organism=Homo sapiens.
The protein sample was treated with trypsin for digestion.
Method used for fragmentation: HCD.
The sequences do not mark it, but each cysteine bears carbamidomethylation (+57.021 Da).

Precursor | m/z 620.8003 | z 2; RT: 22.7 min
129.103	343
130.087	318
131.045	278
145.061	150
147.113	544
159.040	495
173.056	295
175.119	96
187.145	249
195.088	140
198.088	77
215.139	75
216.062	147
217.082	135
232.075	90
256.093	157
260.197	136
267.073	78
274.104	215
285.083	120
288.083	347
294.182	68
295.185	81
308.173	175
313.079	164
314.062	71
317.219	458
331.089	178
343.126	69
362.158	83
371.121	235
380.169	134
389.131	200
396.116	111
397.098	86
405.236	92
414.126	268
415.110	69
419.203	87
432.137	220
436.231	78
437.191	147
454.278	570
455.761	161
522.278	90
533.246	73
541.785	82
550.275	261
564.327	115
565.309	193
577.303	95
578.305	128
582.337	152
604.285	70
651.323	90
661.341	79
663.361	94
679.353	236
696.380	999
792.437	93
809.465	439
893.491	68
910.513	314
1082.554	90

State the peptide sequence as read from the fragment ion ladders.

The precursor at m/z 620.8003 with charge 2+ has a neutral mass of 1239.586 Da.

Reading from the C-terminal end, the y series starts at water plus a proton (19.018):
y1 147.113: +128.095 = K
y2 260.197: +113.084 = L/I
y3 317.219: +57.022 = G
y4 454.278: +137.059 = H
y5 582.337: +128.059 = Q
y6 696.380: +114.043 = N
y7 809.465: +113.085 = L/I
y8 910.513: +101.048 = T
y10 1082.554: +172.041 = a mass that would fit D + G
Mass difference, last y ion to MH+: 158.04 = D with the terminal +43.01

b series, N-terminal end first, starting from the mass of a proton (1.007):
b1 159.040: +158.033 = D with the terminal +43.01
b2 216.062: +57.022 = G
b3 331.089: +115.027 = D
b4 432.137: +101.048 = T

[+43.0058]-DGDTLNQHGIK is the matched peptide, and its calculated mass is 1239.584 Da. Telling L from I takes more than these masses.

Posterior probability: 0.99
Fragment annotation: 147.113 [y1], 260.197 [y2], 317.219 [y3], 454.278 [y4], 582.337 [y5], 696.380 [y6], 809.465 [y7], 405.236 [y7 2+], 910.513 [y8], 455.761 [y8 2+], 1082.554 [y10], 541.785 [y10 2+], 159.040 [b1], 216.062 [b2], 331.089 [b3], 432.137 [b4], 129.103 [y1-H2O], 130.087 [y1-NH3], 565.309 [y5-NH3], 679.353 [y6-NH3], 792.437 [y7-NH3], 893.491 [y8-NH3], 313.079 [b3-H2O], 414.126 [b4-H2O], 131.045 [a1], 145.061 [GD-CO internal], 173.056 [GD internal], 187.145 [TL-CO internal], 195.088 [HG internal], 215.139 [TL internal], 217.082 [DT internal], 256.093 [GDT-H2O internal], 274.104 [GDT internal], 308.173 [HGI internal], 380.169 [NQH internal], 436.231 [QHGI internal], 437.191 [NQHG internal]